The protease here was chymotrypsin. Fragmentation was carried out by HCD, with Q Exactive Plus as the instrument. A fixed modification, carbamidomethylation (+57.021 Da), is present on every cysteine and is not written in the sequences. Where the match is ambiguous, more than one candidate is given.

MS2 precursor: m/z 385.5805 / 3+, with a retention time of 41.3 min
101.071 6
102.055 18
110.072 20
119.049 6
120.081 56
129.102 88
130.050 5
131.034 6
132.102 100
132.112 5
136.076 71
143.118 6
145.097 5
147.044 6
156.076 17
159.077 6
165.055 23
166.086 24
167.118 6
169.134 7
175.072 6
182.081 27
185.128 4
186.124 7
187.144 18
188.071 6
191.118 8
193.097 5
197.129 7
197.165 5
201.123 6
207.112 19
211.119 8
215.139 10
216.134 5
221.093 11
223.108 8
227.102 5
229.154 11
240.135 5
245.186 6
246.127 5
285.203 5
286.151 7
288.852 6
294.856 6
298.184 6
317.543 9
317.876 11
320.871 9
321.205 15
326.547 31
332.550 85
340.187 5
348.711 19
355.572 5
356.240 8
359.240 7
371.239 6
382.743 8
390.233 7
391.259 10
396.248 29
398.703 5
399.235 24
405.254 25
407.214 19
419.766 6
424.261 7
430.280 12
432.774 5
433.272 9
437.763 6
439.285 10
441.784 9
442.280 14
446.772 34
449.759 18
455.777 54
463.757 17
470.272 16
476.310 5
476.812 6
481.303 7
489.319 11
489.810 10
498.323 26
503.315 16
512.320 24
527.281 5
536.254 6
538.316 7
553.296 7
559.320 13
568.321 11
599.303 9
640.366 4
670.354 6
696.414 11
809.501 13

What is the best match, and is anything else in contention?
ARKPDKLTIL
ID confidence: confident, 99%

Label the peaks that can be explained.
y1+ = 132.10; b2-NH3+ = 211.12; y2+ = 245.19; y5-H2O++ = 285.20; b6++ = 348.71; b3+ = 356.24; b7-H2O++ = 396.25; b7++ = 405.25; b8-H2O++ = 446.77; b8++ = 455.78; b9-H2O++ = 503.32; b9++ = 512.32; b5+ = 568.32; b6+ = 696.41; b7+ = 809.50

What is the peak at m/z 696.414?
You are looking at b6+ at m/z 696.414, which corresponds to the first 6 residues (ARKPDK), charge 1+.